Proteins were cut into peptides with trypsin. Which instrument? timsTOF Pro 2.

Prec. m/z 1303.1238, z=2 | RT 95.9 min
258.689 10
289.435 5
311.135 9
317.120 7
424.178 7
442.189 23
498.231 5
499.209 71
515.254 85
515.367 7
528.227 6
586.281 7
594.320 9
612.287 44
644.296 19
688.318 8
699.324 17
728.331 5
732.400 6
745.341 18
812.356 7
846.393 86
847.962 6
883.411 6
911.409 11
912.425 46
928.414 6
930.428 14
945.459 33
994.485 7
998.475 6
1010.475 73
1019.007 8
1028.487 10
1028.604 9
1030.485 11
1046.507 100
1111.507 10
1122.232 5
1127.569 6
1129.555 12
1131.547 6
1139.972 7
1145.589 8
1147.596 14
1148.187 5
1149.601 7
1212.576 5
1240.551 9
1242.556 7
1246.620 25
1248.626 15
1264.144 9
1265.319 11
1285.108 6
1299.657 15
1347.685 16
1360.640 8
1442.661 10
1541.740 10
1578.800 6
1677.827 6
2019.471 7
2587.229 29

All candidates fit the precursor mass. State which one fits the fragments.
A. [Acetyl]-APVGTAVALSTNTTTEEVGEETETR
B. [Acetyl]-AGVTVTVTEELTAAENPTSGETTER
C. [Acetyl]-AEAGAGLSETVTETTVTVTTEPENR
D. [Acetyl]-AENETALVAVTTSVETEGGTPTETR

C, i.e. [Acetyl]-AEAGAGLSETVTETTVTVTTEPENR.

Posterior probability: 99%
Peak labels: 424.178 -> b5-H2O, 442.189 -> b5, 498.231 -> y4-NH3, 499.209 -> b6, 515.254 -> y4, 612.287 -> b7, 644.296 -> y5, 699.324 -> b8, 728.331 -> y6-NH3, 745.341 -> y6, 846.393 -> y7, 911.409 -> b10-H2O, 928.414 -> y8-NH3, 945.459 -> y8, 1010.475 -> b11-H2O, 1028.487 -> b11, 1046.507 -> y9, 1111.507 -> b12-H2O, 1127.569 -> y10-H2O, 1129.555 -> b12, 1145.589 -> y10, 1240.551 -> b13-H2O, 1246.620 -> y11, 1347.685 -> y12, 1442.661 -> b15-H2O, 1541.740 -> b16-H2O